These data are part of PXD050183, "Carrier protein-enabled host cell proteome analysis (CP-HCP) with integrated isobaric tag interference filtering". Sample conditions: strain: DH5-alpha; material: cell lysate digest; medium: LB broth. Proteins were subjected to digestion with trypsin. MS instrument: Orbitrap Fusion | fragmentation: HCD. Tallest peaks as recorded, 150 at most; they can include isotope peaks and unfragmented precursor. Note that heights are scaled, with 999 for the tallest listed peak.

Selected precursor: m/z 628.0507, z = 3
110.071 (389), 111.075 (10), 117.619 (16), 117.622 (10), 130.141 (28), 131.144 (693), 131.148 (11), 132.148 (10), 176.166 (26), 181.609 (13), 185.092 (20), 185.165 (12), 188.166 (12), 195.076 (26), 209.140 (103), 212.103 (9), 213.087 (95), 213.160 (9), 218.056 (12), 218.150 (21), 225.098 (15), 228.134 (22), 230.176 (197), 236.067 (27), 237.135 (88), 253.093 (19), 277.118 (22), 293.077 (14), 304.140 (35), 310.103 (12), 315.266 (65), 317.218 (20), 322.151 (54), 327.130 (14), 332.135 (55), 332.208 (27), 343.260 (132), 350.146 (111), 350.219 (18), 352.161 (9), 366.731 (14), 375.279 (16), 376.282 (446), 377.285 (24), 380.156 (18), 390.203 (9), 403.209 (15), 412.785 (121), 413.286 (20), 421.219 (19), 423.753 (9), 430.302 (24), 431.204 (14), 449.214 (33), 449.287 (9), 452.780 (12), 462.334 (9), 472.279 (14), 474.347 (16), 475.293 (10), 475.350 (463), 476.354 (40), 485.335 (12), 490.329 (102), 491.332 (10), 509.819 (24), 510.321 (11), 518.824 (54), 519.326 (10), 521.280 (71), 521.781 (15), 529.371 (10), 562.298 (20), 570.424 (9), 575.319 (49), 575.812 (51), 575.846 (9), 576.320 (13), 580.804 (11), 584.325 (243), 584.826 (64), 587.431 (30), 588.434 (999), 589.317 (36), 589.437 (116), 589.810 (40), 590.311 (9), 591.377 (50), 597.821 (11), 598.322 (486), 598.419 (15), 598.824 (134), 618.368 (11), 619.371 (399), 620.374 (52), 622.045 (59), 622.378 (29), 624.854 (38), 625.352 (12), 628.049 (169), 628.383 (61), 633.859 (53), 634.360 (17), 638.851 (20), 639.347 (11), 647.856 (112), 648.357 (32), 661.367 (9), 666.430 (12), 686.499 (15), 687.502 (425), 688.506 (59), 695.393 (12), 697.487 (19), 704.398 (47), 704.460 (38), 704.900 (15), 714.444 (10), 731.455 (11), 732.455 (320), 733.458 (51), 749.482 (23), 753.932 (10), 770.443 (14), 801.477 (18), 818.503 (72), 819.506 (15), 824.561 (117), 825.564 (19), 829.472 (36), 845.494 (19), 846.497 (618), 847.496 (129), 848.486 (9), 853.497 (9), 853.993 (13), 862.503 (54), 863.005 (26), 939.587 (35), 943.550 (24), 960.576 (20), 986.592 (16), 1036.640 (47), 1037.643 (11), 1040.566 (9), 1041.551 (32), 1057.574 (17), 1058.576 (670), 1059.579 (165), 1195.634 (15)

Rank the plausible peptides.
(tmt)-IFELNPDHVLVK(tmt)
Confidence: very high, 99%

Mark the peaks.
- 376.28: y1 +K(tmt)
- 475.35: y2 +V
- 588.43: y3 +L
- 687.50: y4 +V
- 824.56: y5 +H
- 412.79: y5^2+
- 939.59: y6 +D
- 1036.64: y7 +P
- 518.82: y7^2+
- 575.85: y8^2+ +N
- 770.44: y11^2+ +FEL
- 343.26: b1 +(tmt)-I
- 490.33: b2 +F
- 619.37: b3 +E
- 732.46: b4 +L
- 846.50: b5 +N
- 943.55: b6 +P
- 1058.58: b7 +D
- 1195.63: b8 +H
- 598.32: b8^2+
- 647.86: b9^2+ +V
- 704.40: b10^2+ +L
- 753.93: b11^2+ +V
- 570.42: y3-18
- 509.82: y7-18^2+
- 714.44: b4-18
- 829.47: b5-17
- 1040.57: b7-18
- 1041.55: b7-17
- 589.32: b8-18^2+
- 589.81: b8-17^2+
- 638.85: b9-18^2+
- 695.39: b10-18^2+
- 315.27: a1
- 462.33: a2
- 591.38: a3
- 704.46: a4
- 818.50: a5
- 622.05: precursor-18^3+
- 628.05: precursor^3+
- 185.09: internal PD-28
- 185.17: internal VL-28
- 209.14: internal HV-28
- 212.10: internal NP
- 213.09: internal PD
- 213.16: internal VL
- 225.10: internal DH-28
- 228.13: internal LN
- 237.14: internal HV
- 253.09: internal DH
- 277.12: internal FE
- 327.13: internal NPD
- 350.15: internal PDH
- 350.22: internal HVL
- 352.16: internal DHV
- 390.20: internal FEL
- 449.21: internal PDHV
- 449.29: internal HVLV
- 562.30: internal PDHVL
- 661.37: internal PDHVLV
- 110.07: imm(H)
- 130.14: reporter
- 131.14: reporter
- 131.15: reporter
- 111.08: imm(H) 13C
- 132.15: reporter 13C
- 377.29: y1 13C
- 413.29: y5^2+ 13C
- 476.35: y2 13C
- 491.33: b2 13C
- 510.32: y7-18^2+ 13C
- 519.33: y7^2+ 13C
- 589.44: y3 13C
- 590.31: b8-17^2+ 13C
- 598.82: b8^2+ 13C
- 620.37: b3 13C
- 622.38: precursor-18^3+ 13C
- 628.38: precursor^3+ 13C
- 639.35: b9-18^2+ 13C
- 648.36: b9^2+ 13C
- 688.51: y4 13C
- 704.90: b10^2+ 13C
- 733.46: b4 13C
- 819.51: a5 13C
- 825.56: y5 13C
- 847.50: b5 13C
- 1037.64: y7 13C
- 1059.58: b7 13C

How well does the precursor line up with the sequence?
Error in ppm: +9.2 (calculated m/z 628.0449).

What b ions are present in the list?
b1, b2, b3, b4, b5, b6, b7, b8, b9, b10 and b11.

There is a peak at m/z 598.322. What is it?
m/z 598.322 is due to b8^2+, that is, the first 8 residues (IFELNPDH), charge 2+.